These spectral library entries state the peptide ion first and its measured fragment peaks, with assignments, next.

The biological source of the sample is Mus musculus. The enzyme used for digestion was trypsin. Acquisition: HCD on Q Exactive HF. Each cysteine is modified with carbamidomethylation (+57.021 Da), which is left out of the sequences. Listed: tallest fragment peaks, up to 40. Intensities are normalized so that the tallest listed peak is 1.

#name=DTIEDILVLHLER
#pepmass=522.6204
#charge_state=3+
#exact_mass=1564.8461
|m/z|Int.|assignment|
|---:|---:|---:|
|120.081|0.54||
|126.054|0.42||
|129.102|0.90||
|130.086|0.43||
|136.075|0.36||
|144.065|0.90||
|147.112|0.99||
|173.128|0.15||
|175.119|0.97|y1|
|185.164|0.17||
|187.143|0.19||
|189.086|0.95|a2|
|199.070|0.32|b2-H2O|
|201.122|0.55||
|215.138|0.39||
|217.081|0.58|b2|
|227.175|0.14||
|229.117|0.38||
|235.107|0.49||
|243.132|0.38||
|245.075|0.54||
|251.148|0.18||
|258.144|0.15||
|260.196|0.38||
|263.103|0.72||
|277.654|0.20|y4^2+|
|299.060|0.17||
|300.060|0.47||
|301.059|0.44||
|302.058|0.18||
|304.977|0.51||
|312.154|0.18|b3-H2O|
|342.199|0.14||
|358.160|0.89|internal IED|
|417.242|0.40|y3|
|554.307|0.80|y4|
|667.389|1.00|y5|
|766.450|0.92|y6|
|879.542|0.71|y7|
|1107.655|0.16|y9|
END
Estimated probability: 0.99